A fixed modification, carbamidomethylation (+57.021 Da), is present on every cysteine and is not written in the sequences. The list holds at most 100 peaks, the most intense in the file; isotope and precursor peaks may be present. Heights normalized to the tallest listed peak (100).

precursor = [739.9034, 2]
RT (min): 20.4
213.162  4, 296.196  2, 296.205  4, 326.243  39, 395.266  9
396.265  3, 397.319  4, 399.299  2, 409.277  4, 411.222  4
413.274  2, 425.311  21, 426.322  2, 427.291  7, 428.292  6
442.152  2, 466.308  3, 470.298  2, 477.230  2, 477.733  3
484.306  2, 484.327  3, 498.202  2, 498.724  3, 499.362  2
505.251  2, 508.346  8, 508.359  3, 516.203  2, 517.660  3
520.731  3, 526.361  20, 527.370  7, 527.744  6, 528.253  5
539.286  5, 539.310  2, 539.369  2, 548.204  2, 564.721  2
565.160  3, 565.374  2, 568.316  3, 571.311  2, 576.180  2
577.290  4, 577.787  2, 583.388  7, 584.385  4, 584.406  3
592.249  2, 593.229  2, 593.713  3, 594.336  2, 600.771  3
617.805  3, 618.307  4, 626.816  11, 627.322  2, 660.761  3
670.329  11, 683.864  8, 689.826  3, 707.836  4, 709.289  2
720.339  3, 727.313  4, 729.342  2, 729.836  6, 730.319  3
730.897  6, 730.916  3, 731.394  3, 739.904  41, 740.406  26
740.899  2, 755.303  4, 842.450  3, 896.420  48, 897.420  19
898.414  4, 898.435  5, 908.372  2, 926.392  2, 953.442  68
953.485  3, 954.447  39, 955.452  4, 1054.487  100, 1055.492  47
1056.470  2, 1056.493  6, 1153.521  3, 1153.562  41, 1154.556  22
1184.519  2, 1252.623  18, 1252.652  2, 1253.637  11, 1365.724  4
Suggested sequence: ILVVTGPEMGATYK, probability 99%
Modified residues: none | Intensity explained: 77% | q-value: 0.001 | Observed mass: 1477.792 Da | Residues whose order the peaks leave open: P7-E8, G10-A11, T12-K14
Ions assigned: 411.222 y3, 539.286 y5, 670.329 y6, 896.420 y8, 953.442 y9, 477.230 y9++, 1054.487 y10, 527.744 y10++, 1153.562 y11, 577.290 y11++, 1252.623 y12, 626.816 y12++, 1365.724 y13, 326.243 b3, 425.311 b4, 526.361 b5, 583.388 b6, 617.805 y12-H2O++, 618.307 y12-NH3++, 508.346 b5-H2O, 565.374 b6-H2O, 397.319 a4, 730.897 p-H2O++, 739.904 p++, 213.162 int(LV), 413.274 int(LVVT), 577.787 y11++ isotope, 627.322 y12++ isotope, 731.394 p-H2O++ isotope, 740.406 p++ isotope, 897.420 y8 isotope, 954.447 y9 isotope, 955.452 y9 2nd isotope, 1055.492 y10 isotope, 1056.493 y10 2nd isotope, 1154.556 y11 isotope, 1253.637 y12 isotope

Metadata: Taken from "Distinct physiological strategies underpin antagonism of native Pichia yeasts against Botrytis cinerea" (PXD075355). Organisms in this study: Pichia kudriavzevii and Pichia kluyveri. Experimental condition: material: cells from culture; treatment: mono-culture. The protein sample was treated with trypsin for digestion. The peptides were measured on timsTOF Pro.